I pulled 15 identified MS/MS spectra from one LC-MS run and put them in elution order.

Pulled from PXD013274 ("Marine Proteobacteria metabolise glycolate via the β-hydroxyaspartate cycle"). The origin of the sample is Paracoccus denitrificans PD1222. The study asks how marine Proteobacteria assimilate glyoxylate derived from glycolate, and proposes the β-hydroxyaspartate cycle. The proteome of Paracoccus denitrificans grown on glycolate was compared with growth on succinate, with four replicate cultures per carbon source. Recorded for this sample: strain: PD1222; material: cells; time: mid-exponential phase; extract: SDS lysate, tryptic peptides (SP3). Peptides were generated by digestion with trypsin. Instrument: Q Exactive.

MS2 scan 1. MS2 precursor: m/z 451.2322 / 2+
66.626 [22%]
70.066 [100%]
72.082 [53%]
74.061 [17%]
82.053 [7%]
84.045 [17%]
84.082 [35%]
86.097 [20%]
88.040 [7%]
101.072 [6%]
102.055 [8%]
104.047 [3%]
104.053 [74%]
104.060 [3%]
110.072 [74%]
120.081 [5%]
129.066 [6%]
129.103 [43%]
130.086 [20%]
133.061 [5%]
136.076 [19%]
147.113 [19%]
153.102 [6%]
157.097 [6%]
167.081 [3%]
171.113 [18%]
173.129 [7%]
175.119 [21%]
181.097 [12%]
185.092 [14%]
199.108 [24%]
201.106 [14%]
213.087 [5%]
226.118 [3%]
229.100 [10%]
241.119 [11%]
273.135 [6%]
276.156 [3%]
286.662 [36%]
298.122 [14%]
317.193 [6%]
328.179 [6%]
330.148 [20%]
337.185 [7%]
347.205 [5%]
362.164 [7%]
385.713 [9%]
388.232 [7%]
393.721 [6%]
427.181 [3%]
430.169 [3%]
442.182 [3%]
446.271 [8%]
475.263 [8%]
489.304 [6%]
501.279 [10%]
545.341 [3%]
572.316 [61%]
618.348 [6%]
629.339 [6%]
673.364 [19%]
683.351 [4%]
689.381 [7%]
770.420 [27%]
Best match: MPTPQTAR
Confidence: secure
Molecular formula: C37H64N12O12S
Cleavages seen: 6 of 7
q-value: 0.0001
Observed mass: 900.450 Da
Fragment annotation:
imm. P	70.066
imm. M	104.053
y(5)	572.316
y(5)^2	286.662
y(7)	770.420
internal PT	199.108
y(1)	175.119
b(3)	330.148
y(6)	673.364
internal PT-CO	171.113
imm. Q-NH3	84.045
imm. T	74.061
a(2)	201.106
internal PT-H2O	181.097
b(2)	229.100
y(7)^2	385.713
y(4)	475.263
y(6)^2	337.185
imm. Q	101.072
y(6)-H2O^2	328.179
y(3)	347.205
internal PQ	226.118

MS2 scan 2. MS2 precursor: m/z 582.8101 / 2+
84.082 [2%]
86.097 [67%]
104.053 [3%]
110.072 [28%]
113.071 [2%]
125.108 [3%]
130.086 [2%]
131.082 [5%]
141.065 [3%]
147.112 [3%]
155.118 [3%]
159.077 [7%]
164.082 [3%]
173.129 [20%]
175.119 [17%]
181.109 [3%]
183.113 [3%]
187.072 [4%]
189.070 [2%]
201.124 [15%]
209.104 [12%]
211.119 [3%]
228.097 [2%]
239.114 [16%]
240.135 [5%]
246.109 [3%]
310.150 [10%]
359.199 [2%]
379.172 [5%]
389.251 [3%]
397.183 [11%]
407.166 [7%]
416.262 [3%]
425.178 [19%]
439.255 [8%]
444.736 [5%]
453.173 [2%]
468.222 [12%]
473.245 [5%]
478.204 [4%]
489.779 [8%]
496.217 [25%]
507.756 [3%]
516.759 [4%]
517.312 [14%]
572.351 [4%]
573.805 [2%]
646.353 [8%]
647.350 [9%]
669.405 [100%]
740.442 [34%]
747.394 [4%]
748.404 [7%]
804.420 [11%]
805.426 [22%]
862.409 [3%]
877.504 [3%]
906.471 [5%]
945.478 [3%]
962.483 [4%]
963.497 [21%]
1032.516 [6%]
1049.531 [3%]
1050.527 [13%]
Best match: ADTHAPGVGAIR
Confidence: secure
Molecular formula: C49H81N17O16
Cleavages seen: 7 of 11
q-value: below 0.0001
Observed mass: 1163.606 Da
Fragment annotation:
y(7)	669.405
imm. L/I	86.097
y(8)	740.442
imm. H	110.072
b(5)	496.217
b(4)	425.178
y(1)	175.119
internal TH	239.114
internal HA	209.104
a(5)	468.222
a(4)	397.183
internal THA	310.150
y(10)^2	489.779
y(9)^2	439.255
b(4)-H2O	407.166
a(2)	159.077
y(6)	572.351
b(5)-H2O	478.204
b(2)	187.072
y(4)	416.262
internal HA-CO	181.109
internal TH-CO	211.119
y(9)	877.504
precursor-H2O^2	573.805

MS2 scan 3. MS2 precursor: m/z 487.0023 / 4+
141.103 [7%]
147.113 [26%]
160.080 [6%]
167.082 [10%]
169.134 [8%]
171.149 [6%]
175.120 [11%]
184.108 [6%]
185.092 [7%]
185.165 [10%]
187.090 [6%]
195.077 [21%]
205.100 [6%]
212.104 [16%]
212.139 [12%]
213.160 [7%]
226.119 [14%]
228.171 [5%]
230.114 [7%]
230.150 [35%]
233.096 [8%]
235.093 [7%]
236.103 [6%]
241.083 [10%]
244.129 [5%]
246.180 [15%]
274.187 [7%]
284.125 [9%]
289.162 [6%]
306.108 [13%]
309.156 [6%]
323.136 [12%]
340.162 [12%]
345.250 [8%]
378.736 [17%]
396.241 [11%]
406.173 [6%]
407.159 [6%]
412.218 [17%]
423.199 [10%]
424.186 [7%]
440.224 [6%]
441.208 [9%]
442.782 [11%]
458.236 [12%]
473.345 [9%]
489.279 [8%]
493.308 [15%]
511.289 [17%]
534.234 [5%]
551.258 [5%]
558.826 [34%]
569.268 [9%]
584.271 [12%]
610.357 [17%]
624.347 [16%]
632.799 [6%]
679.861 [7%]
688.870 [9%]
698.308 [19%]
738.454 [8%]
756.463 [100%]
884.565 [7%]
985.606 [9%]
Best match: NPQTQEMMTKPADKVVK
Confidence: secure
Molecular formula: C82H141N23O27S2
Cleavages seen: 13 of 16
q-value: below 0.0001
Observed mass: 1943.980 Da
Fragment annotation:
y(7)	756.463
internal TK	230.150
y(10)^2	558.826
y(1)	147.113
b(2)-NH3	195.077
b(6)	698.308
y(7)^2	378.736
internal PADKVV	610.357
internal PADKV	511.289
internal KPAD	412.218
y(11)^2	624.347
b(2)	212.104
y(2)	246.180
y(9)^2	493.308
internal PQ	226.119
b(3)	340.162
b(3)-NH3	323.136
internal PQTQE	584.271
internal TK-H2O	212.139
y(8)^2	442.782
b(4)-H2O	423.199
b(4)	441.208
b(5)	569.268
y(9)	985.606
y(12)^2	688.870
y(4)	473.345
internal PAD	284.125
y(7)-H2O	738.454
y(3)	345.250
internal MT	233.096
b(4)-NH3	424.186
y(12)-H2O^2	679.861
y(8)	884.565
internal QT	230.114
a(2)	184.108
internal MT-CO	205.100
b(5)-H2O	551.258
internal DK	244.129
y(2)-H2O	228.171

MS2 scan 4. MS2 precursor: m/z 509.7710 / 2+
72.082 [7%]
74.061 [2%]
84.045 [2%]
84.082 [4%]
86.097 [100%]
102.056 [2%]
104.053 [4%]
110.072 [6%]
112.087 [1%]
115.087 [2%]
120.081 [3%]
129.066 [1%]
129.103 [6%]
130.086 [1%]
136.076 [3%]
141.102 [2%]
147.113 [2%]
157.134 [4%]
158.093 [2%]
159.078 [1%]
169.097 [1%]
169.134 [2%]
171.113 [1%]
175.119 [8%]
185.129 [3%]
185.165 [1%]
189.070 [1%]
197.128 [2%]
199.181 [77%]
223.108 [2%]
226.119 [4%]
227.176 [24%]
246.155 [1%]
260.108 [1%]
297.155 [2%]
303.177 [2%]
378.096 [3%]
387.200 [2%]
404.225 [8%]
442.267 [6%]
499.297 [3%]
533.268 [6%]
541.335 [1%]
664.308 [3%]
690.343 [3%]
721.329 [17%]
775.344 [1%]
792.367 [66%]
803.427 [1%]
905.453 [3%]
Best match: LIAGMETGAR
Confidence: secure
Molecular formula: C42H75N13O14S
Cleavages seen: 9 of 9
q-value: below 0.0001
Observed mass: 1017.527 Da
Fragment annotation:
imm. L/I	86.097
a(2)	199.181
y(8)	792.367
b(2)	227.176
y(7)	721.329
y(4)	404.225
y(1)	175.119
y(5)	533.268
imm. M	104.053
internal IA-CO	157.134
y(6)	664.308
y(9)	905.453
internal IA	185.129
y(3)	303.177
imm. E	102.056
imm. T	74.061
y(4)-NH3	387.200
y(1)-NH3	158.093
imm. E-H2O	84.045
internal AG	129.066
y(8)-NH3	775.344
imm. R-NH3	112.087
internal GM	189.070
internal AGM	260.108
y(2)	246.155
internal TG	159.078

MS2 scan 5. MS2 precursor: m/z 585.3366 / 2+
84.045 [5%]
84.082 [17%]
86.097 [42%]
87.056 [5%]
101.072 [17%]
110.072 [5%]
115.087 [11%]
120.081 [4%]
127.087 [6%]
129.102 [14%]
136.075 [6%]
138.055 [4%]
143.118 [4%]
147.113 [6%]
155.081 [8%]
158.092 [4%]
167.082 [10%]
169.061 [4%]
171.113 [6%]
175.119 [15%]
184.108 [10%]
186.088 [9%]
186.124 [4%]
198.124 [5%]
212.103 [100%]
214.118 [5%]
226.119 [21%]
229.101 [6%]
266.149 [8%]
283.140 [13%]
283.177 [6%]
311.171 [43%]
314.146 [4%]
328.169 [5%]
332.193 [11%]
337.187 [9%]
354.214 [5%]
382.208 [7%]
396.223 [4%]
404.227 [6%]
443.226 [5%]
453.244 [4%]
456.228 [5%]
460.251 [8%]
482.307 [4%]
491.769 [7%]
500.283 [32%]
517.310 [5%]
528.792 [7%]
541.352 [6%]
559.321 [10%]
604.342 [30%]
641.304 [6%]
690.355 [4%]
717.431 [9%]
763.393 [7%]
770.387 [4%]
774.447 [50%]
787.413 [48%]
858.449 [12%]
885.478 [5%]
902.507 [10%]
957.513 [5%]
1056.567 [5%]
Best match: IGPQGISLTQR
Confidence: secure
Molecular formula: C50H88N16O16
Cleavages seen: 9 of 10
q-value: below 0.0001
Observed mass: 1168.659 Da
Fragment annotation:
y(7)	774.447
imm. L/I	86.097
y(9)^2	500.283
y(5)	604.342
imm. Q	101.072
y(1)	175.119
internal GPQ	283.140
y(8)	902.507
y(6)	717.431
y(9)-NH3^2	491.769
y(10)^2	528.792
b(2)	171.113
y(3)	404.227
y(4)	517.310
imm. Q-NH3	84.045
y(8)-NH3	885.478
b(4)	396.223
b(5)	453.244
y(1)-NH3	158.092
a(2)	143.118

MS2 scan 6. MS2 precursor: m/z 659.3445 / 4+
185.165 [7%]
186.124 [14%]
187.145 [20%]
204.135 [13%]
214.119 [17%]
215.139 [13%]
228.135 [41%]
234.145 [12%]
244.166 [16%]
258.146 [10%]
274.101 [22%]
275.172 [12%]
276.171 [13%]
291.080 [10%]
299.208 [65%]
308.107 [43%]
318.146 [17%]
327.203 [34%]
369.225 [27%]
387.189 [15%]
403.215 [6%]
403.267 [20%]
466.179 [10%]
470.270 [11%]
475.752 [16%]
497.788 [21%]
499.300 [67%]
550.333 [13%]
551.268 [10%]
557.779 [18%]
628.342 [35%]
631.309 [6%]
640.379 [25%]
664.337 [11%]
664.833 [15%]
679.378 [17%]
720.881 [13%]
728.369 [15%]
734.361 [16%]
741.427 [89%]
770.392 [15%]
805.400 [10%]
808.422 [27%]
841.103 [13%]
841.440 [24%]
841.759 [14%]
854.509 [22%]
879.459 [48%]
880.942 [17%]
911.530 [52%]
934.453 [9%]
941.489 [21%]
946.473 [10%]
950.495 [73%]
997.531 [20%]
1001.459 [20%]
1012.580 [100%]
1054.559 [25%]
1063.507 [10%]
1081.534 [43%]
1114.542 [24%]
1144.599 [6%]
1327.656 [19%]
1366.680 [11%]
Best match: IGGVISDRQGAITGDLMAAEEFKQK
Confidence: secure
Molecular formula: C113H188N32O38S
Cleavages seen: 15 of 24
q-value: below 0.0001
Observed mass: 2633.349 Da
Fragment annotation:
y(8)	950.495
a(4)	299.208
y(7)	879.459
y(9)	1081.534
b(3)	228.135
b(4)	327.203
y(6)	808.422
b(11)	1054.559
y(24)^3+i	841.440
internal TGD	274.101
y(3)	403.267
y(5)	679.378
internal GGV	214.119
y(8)^2	475.752
y(13)^2	734.361
internal ITGD	387.189
y(4)	550.333
b(15)^2	720.881
y(24)^3	841.103
y(2)	275.172
y(12)	1366.680
y(2)-NH3	258.146

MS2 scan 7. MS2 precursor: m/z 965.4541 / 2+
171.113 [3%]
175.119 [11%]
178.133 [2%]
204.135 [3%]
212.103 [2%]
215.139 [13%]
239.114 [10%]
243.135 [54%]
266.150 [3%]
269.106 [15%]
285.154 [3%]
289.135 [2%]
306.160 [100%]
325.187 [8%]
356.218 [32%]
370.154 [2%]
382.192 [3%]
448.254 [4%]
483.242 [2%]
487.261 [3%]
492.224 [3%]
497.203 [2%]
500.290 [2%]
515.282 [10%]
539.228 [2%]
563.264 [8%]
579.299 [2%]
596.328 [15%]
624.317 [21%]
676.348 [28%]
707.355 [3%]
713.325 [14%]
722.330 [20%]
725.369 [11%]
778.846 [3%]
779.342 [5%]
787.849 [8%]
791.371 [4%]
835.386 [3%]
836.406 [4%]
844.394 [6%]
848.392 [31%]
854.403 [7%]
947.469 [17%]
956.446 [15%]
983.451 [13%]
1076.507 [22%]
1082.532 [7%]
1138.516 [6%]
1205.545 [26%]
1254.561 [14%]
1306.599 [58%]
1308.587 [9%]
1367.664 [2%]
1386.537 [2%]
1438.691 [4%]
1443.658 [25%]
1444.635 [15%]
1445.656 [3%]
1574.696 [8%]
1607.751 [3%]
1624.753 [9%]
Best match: LEIMHTEEVGDIAADMR
Confidence: secure
Molecular formula: C80H132N22O29S2
Cleavages seen: 14 of 16
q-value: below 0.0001
Observed mass: 1928.894 Da
Fragment annotation:
y(2)	306.160
y(12)	1306.599
b(2)	243.135
b(3)	356.218
y(8)	848.392
y(6)	676.348
y(11)	1205.545
y(13)	1443.658
y(10)	1076.507
b(5)	624.317
y(13)^2	722.330
y(9)	947.469
internal MH	269.106
precursor-H2O^2	956.446
a(5)	596.328
y(13)-H2O^2	713.325
b(11)	1254.561
b(8)	983.451
a(2)	215.139
b(6)	725.369
y(1)	175.119
internal HT	239.114
b(15)	1624.753
y(5)	563.264
y(14)	1574.696
y(14)^2	787.849
b(7)	854.403
b(9)	1082.532
y(15)^2	844.394
y(14)-NH3^2	779.342
b(7)-H2O	836.406
y(7)	791.371
b(13)	1438.691
y(4)	492.224
b(6)-H2O	707.355
y(15)-H2O^2	835.386
b(4)	487.261
y(14)-H2O^2	778.846
internal IMH	382.192
b(12)	1367.664
y(2)-NH3	289.135
internal MHT	370.154
internal IMHT	483.242
internal HTEE	497.203

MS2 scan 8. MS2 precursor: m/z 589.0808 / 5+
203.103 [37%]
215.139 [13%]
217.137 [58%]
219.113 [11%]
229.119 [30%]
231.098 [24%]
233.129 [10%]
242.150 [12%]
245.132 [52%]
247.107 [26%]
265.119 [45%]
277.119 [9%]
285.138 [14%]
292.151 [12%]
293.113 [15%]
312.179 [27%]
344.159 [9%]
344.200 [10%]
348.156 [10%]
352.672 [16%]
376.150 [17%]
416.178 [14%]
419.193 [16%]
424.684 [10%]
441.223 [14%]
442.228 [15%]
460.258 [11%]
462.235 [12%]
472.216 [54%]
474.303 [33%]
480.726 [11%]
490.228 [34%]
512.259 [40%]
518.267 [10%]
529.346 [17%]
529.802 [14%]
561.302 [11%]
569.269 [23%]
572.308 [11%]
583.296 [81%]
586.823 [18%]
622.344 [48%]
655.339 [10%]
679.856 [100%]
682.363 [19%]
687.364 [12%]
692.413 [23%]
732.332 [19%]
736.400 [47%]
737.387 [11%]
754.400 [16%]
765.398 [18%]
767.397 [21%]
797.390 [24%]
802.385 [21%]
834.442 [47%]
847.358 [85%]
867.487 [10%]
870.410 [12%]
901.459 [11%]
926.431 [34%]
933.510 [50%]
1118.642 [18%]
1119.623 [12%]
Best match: GREEPYDLGDGYGHLAVSVEDVAAEHR
Confidence: probable
Molecular formula: C126H189N37O45
Cleavages seen: 12 of 26
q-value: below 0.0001
Observed mass: 2940.368 Da
Fragment annotation:
b(7)	847.358
y(5)	583.296
b(4)	472.216
y(4)	512.259
y(8)	926.431
y(2)	312.179
y(7)	797.390
b(5)	569.269
y(6)	682.363
b(6)	732.332
internal PYD	376.150
b(5)^2	285.138
y(3)	441.223
y(5)^2	292.151
internal VAA	242.150
b(8)^2	480.726
Likely also present: QRPC[+57.0215]LVLVDGNMLPR, charge 3, m/z 589.98; its peaks: b(5) 655.339, y(6) 687.364, b(6) 754.400, y(7) 802.385, b(7) 867.487, y(8) 901.459

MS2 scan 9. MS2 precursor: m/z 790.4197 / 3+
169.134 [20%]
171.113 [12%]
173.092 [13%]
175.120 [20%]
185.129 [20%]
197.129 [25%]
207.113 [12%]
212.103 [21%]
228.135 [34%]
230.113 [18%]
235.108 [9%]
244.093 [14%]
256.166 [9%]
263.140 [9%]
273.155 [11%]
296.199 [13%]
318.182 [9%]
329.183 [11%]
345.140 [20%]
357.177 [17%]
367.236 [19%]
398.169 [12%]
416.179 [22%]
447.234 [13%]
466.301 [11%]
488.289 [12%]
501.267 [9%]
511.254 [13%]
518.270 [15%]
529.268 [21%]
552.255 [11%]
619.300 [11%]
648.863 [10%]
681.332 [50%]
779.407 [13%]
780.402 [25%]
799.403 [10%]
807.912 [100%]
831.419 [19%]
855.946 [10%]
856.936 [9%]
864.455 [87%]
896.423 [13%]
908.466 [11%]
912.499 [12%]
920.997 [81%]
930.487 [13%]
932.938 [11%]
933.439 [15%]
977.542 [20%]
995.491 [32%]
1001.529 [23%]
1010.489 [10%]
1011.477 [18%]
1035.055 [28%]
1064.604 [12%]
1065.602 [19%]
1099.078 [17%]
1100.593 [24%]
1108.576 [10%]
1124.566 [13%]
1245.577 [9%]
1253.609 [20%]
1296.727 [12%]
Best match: ATGADILLGNTYHLMLRPGAER
Confidence: probable
Molecular formula: C103H169N31O31S
Cleavages seen: 10 of 21
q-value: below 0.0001
Observed mass: 2368.237 Da
Fragment annotation:
y(14)^2	807.912
y(15)^2	864.455
b(17)^2	920.997
y(18)^2	1035.055
b(5)	416.179
b(6)	529.268
b(3)-H2O	212.103
y(17)^2	977.542
internal TGAD	345.140
y(1)	175.120
b(3)	230.113
internal GADI	357.177
y(20)^2	1099.078
internal GAD	244.093
b(2)	173.092
y(13)^2	779.407
b(6)-H2O	511.254
internal LG	171.113
b(5)-H2O	398.169
y(15)-NH3^2	855.946
y(14)-NH3^2	799.403
a(6)	501.267

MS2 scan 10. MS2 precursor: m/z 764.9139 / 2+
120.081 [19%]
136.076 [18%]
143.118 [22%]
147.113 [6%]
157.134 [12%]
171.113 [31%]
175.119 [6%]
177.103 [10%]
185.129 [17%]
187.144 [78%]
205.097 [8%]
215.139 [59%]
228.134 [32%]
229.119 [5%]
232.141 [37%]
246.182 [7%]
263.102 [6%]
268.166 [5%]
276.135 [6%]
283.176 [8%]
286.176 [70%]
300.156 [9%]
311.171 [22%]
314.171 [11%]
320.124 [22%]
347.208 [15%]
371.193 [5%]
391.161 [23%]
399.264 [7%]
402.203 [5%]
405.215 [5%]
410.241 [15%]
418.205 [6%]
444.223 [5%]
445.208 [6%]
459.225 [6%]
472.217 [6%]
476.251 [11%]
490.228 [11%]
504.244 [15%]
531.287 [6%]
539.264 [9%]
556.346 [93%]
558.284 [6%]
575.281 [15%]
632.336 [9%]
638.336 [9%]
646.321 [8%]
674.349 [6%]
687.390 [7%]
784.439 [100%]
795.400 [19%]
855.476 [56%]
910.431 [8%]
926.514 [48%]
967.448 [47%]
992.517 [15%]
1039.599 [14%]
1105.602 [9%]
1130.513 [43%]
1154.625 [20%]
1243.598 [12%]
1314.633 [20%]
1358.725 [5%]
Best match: VAGFDLAAPMPGGVVK
Confidence: secure
Molecular formula: C70H113N17O19S
Cleavages seen: 11 of 15
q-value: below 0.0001
Observed mass: 1527.813 Da
Fragment annotation:
y(8)	784.439
y(6)	556.346
y(9)	855.476
y(10)	926.514
b(3)	228.134
b(2)	171.113
internal AGFD	391.161
internal GFD	320.124
internal PGGV	311.171
a(2)	143.118
y(12)	1154.625
imm. F	120.081
internal PGGVV	410.241
y(11)	1039.599
b(5)	490.228
internal PMPGGV	539.264
internal DLA	300.156
y(7)	687.390
y(2)	246.182
y(1)	147.113
b(7)	674.349
internal AGF	276.135
b(5)-H2O	472.217
y(14)	1358.725
internal DLAA	371.193
Likely also present: TIALYGDYTLADGR, charge 2, m/z 764.89; its peaks: y(1) 175.119, b(2) 215.139, y(2) 232.141, b(3) 286.176, b(4) 399.264, y(4) 418.205, y(5) 531.287, y(6) 632.336, y(7) 795.400, y(8) 910.431, y(9) 967.448, y(10) 1130.513, y(11) 1243.598, y(12) 1314.633

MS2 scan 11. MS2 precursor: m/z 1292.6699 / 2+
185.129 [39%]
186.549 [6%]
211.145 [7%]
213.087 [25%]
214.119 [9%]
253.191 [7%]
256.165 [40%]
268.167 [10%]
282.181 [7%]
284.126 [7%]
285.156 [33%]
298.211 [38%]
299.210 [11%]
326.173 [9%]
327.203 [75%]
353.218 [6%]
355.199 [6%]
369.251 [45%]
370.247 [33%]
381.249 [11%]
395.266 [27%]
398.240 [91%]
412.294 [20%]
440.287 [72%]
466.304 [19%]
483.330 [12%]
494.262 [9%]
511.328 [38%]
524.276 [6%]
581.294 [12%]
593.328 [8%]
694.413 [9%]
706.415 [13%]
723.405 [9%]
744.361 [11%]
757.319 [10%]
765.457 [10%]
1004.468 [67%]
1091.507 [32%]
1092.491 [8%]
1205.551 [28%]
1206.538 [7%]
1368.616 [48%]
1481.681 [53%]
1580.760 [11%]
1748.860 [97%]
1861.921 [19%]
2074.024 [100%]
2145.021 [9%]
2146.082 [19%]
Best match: AILAAAPDLPAVIYNSPYYGFETK
Confidence: secure
Molecular formula: C123H182N26O35
Cleavages seen: 16 of 23
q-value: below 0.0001
Observed mass: 2583.325 Da
Fragment annotation:
y(18)	2074.024
y(15)	1748.860
internal LAAA	327.203
b(5)	440.287
y(8)	1004.468
y(12)	1481.681
y(11)	1368.616
b(4)	369.251
internal LAA	256.165
b(2)	185.129
b(3)	298.211
b(6)	511.328
y(9)	1091.507
y(10)	1205.551
internal PD	213.087
a(5)	412.294
y(16)	1861.921
y(5)	581.294
a(6)	483.330
y(6)	744.361
y(13)	1580.760
internal LPAV	381.249
internal PAV	268.167
internal PYYGFE	757.319
internal PDLPA	494.262
b(8)	723.405
internal AAA	214.119
internal PDL	326.173
internal PDLPAV	593.328
internal LPA	282.181
internal APD	284.126
internal LP	211.145
y(4)	524.276

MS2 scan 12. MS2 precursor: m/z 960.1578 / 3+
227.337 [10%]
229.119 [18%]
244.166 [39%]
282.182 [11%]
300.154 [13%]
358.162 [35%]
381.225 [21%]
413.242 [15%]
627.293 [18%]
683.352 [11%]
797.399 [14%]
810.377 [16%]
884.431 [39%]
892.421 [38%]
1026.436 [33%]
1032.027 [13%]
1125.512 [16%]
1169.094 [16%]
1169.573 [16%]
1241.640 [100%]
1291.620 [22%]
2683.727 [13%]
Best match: LALDEFEVEGIGHNLPFLSAVMDHPK
Confidence: probable
Molecular formula: C131H200N32O39S
Cleavages seen: 8 of 25
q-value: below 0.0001
Observed mass: 2877.452 Da
Fragment annotation:
y(11)	1241.640
y(2)	244.166
y(8)	884.431
internal LDE	358.162
y(3)	381.225
internal LD	229.119
y(5)	627.293
y(21)^2	1169.094
b(4)	413.242
y(7)	797.399
internal ALD	300.154

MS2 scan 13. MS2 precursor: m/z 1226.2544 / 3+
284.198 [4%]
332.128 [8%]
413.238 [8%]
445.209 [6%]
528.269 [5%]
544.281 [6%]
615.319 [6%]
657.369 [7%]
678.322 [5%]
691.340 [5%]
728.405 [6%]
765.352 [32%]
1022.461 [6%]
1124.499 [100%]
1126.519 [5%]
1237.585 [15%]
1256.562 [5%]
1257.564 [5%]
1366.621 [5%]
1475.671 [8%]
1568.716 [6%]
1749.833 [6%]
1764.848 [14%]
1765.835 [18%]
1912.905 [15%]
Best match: IVAEMLAPDVIEHAMEYPVTTEIPFDSPEYNR
Confidence: probable
Molecular formula: C165H250N38O53S2
Cleavages seen: 13 of 31
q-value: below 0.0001
Observed mass: 3675.741 Da
Fragment annotation:
y(9)	1124.499
y(6)	765.352
y(10)	1237.585
b(17)	1912.905
y(15)	1764.848
b(4)	413.238
internal AEM	332.128
b(6)	657.369
y(13)	1568.716
b(16)	1749.833
internal AEML	445.209
b(5)	544.281
b(7)	728.405
y(5)	678.322
internal PDVIEH	691.340
y(11)	1366.621
internal PVTTE	528.269
b(3)	284.198

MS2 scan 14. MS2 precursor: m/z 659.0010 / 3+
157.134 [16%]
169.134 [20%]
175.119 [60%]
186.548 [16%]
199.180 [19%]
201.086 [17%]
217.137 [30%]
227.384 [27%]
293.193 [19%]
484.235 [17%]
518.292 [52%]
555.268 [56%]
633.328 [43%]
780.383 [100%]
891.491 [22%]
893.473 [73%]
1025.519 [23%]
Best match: AQHFAPWLMLFDETLR
Confidence: probable
Molecular formula: C93H135N23O23S
Cleavages seen: 7 of 15
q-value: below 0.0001
Observed mass: 1973.981 Da
Fragment annotation:
y(6)	780.383
y(7)	893.473
y(1)	175.119
b(5)	555.268
y(4)	518.292
y(5)	633.328
b(4)	484.235

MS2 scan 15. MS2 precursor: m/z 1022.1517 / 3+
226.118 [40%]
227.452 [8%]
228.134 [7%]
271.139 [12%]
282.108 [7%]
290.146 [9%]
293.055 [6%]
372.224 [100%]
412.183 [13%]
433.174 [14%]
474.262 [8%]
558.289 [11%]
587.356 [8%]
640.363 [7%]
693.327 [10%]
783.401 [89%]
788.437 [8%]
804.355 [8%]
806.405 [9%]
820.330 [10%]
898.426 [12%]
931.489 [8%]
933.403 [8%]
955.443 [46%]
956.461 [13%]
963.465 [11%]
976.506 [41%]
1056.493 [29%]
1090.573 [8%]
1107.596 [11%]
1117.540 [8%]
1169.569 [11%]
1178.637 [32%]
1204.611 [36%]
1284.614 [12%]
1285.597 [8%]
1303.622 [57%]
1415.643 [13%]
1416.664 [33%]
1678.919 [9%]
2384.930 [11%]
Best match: AAQPGYDFLIQGMSGIMDLTGDPQGEPQK
Confidence: probable
Molecular formula: C133H206N34O45S2
Cleavages seen: 12 of 28
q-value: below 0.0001
Observed mass: 3063.433 Da
Fragment annotation:
y(3)	372.224
y(7)	783.401
y(9)	955.443
internal QP	226.118
b(11)	1204.611
y(10)	1056.493
internal PGYD	433.174
y(13)	1415.643
internal PQGE	412.183
y(12)	1284.614
y(8)	898.426
b(3)	271.139
y(5)	558.289
b(9)	963.465
y(11)	1169.569
internal PGYDFL	693.327